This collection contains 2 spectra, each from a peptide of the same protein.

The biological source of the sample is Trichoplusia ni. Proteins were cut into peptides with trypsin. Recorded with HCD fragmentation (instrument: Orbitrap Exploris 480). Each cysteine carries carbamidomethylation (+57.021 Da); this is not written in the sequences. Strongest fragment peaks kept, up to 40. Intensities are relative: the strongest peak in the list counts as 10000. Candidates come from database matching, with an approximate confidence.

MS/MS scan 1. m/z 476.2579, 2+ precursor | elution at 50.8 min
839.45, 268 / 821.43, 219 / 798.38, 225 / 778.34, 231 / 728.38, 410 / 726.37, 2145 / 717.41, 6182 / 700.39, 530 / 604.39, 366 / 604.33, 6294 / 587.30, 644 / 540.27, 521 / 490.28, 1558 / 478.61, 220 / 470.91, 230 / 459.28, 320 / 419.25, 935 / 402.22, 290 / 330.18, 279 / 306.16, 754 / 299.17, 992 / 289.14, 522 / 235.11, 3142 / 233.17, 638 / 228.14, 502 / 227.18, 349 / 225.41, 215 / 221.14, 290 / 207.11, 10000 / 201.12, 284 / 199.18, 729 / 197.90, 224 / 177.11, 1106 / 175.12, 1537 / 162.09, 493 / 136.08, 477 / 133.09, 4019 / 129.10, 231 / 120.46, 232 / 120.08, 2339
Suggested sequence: SFLNAIMR
Certainty: 0.99
Competing matches: none
Annotation: 120.08 F immonium | 175.12 y1 | 207.11 a2 | 228.14 int. LN | 235.11 b2 | 289.14 y2-17 | 299.17 int. LNA | 306.16 y2 | 330.18 b3-18 | 402.22 y3-17 | 419.25 y3 | 490.28 y4 | 587.30 y5-17 | 604.33 y5 | 700.39 y6-17 | 717.41 y6

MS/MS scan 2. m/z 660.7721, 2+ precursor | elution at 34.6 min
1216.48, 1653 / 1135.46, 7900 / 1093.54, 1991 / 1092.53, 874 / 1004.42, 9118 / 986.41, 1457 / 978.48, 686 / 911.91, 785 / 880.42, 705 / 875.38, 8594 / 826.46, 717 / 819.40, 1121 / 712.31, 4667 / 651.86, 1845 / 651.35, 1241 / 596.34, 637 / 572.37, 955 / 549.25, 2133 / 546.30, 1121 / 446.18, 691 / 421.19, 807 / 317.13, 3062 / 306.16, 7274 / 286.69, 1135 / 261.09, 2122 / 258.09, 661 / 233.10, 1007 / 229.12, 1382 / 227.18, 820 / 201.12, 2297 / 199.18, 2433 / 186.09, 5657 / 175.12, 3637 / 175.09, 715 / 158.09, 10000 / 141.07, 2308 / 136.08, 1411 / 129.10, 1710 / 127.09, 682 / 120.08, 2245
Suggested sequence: NAMEYYQDMR
Certainty: 0.99
Competing matches: none
Annotation: 136.08 Y immonium | 158.09 a2 | 175.12 y1 | 186.09 b2 | 233.10 int. ME-28 | 261.09 int. ME | 306.16 y2 | 317.13 b3 | 421.19 y3 | 446.18 b4 | 549.25 y4 | 712.31 y5 | 875.38 y6 | 986.41 y7-18 | 1004.42 y7 | 1135.46 y8

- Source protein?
  Chromodomain-helicase-DNA-binding protein Mi-2 homolog isoform X1 (LOC113504594, A0A7E5WPT3).